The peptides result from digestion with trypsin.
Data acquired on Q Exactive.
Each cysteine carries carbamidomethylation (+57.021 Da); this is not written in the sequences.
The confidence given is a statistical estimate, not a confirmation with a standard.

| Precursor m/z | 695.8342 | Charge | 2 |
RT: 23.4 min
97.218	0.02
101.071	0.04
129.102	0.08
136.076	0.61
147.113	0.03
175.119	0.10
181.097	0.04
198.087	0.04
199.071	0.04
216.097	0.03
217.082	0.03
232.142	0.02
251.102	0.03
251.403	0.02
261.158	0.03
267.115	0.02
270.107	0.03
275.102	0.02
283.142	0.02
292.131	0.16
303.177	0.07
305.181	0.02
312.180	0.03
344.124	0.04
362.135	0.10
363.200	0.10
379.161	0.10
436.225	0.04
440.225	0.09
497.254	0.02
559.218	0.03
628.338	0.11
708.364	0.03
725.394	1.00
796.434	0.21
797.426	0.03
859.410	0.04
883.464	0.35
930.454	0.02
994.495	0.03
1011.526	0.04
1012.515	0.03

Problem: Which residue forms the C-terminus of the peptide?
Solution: It is arginine (R).

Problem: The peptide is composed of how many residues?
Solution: 13 amino acid residues.

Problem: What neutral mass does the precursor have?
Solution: The calculation (m/z − 1.00728) × 2 returns 1389.654 Da.

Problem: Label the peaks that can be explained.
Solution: 175.119 y1; 232.142 y2; 303.177 y3; 628.338 y6; 725.394 y7; 363.200 y7^2; 796.434 y8; 883.464 y9; 1011.526 y10; 217.082 b2; 708.364 y7-NH3; 994.495 y10-NH3; 497.254 y10-H2O^2; 199.071 b2-H2O; 362.135 b3-H2O; 198.087 int. QS-H2O; 216.097 int. QS; 251.102 int. SY; 292.131 int. YQ; 379.161 int. SYQ; 101.071 immonium Q; 136.076 immonium Y

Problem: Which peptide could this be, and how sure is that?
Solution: ESYQSAPPVEAGR
Certainty: near certain
Competing matches: none

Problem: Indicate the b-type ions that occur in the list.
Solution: b2.